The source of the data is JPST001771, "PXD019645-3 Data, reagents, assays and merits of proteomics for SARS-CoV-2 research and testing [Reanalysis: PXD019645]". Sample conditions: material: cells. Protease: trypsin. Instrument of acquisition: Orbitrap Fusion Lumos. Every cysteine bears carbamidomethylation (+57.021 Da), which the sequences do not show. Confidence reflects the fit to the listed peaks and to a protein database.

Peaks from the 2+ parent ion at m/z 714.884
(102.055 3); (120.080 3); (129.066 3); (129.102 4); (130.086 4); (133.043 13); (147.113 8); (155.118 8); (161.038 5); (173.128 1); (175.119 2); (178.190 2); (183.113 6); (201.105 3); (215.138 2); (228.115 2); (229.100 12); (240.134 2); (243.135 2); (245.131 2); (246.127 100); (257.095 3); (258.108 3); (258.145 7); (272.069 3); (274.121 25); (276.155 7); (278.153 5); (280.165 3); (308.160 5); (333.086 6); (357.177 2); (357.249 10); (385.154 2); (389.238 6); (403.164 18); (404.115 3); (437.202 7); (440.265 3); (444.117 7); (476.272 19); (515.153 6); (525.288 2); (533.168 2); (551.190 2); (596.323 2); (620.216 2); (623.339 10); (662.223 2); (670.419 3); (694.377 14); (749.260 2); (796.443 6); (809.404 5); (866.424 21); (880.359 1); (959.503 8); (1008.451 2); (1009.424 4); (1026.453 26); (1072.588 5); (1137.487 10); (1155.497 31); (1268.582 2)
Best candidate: GAEVLYSLAAAHAR
Confidence in the match: 90%
Molecular formula: C63H101N19O19
Explained intensity: 7%
Bond coverage: 8 of 13
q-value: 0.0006
Residues whose order the peaks leave open: G1-A2, S7-L8, A10-A13
Assignments: 102.06 immonium E, 129.07 b2, 175.12 y1, 258.11 b3, 357.18 b4, 525.29 y5, 596.32 y6, 796.44 y8, 959.50 y9, 1072.59 y10